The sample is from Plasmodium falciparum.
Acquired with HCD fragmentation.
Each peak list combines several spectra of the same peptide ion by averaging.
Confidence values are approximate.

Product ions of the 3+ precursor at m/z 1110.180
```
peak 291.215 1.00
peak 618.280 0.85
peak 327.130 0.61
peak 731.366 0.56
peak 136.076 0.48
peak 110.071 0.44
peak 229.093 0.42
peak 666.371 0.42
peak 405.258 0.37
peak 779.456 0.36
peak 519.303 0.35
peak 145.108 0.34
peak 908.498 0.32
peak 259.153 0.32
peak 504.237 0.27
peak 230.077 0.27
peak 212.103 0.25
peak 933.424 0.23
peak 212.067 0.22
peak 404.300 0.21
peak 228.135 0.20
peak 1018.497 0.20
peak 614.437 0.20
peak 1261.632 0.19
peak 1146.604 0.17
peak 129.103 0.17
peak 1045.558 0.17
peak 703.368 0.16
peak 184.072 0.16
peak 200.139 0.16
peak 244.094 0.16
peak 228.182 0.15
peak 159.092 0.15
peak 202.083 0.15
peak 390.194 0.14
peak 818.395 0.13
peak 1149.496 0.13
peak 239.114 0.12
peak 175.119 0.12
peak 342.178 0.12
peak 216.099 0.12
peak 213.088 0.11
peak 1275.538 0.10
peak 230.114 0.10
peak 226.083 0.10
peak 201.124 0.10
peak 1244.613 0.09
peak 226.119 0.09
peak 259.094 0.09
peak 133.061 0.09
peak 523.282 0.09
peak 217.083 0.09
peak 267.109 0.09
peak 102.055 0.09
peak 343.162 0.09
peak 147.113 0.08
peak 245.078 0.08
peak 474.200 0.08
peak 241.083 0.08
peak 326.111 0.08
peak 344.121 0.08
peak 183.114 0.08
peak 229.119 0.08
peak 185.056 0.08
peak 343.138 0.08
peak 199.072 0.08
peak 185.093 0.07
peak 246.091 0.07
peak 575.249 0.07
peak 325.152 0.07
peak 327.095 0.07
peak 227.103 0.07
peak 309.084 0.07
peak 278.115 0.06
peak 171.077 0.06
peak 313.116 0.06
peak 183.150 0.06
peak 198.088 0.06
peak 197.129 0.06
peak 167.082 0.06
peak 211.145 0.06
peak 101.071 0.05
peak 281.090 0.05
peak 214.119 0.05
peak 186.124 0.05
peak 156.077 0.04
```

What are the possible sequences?
#1 [iTRAQ4plex]-NMNNISDTDGSPNDFTSIDTHELFNNK[iTRAQ4plex] (prob. 0.99)

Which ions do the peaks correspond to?
  102.06 imm(E)
  110.07 imm(H)
  145.11 whole tag
  167.08 int SP-18
  183.11 int IS-18
  185.09 int SP
  199.07 int DT-18
  200.14 int NI-28
  201.12 int IS
  202.08 int ND-28
  212.10 int PN
  217.08 int DT
  228.14 int NI
  229.09 int NN
  229.12 int ID
  230.08 int ND
  239.11 int TH
  246.09 int MN
  259.15 b(1)
  267.11 int HE
  291.22 y(1)
  327.13 int PND
  342.18 int NNI
  390.19 b(2)
  405.26 y(2)
  474.20 int PNDF
  504.24 b(3)
  519.30 y(3)
  523.28 y(7)(2+)
  575.25 int PNDFT
  618.28 b(4)
  666.37 y(4)
  703.37 a(5)
  731.37 b(5)
  779.46 y(5)
  818.40 b(6)
  908.50 y(6)
  933.42 b(7)
  1018.50 y(16)(2+)
  1045.56 y(7)
  1146.60 y(8)
  1149.50 b(9)
  1244.61 y(9)-17
  1261.63 y(9)
  1275.54 b(22)(2+)

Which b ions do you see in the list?
b1, b2, b3, b4, b5, b6, b7, b9 and b22.

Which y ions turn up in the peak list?
y1, y2, y3, y4, y5, y6, y7, y8, y9 and y16.

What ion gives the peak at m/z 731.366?
mz=731.366; ion=b(5); description=the first 5 residues (NMNNI), charge 1+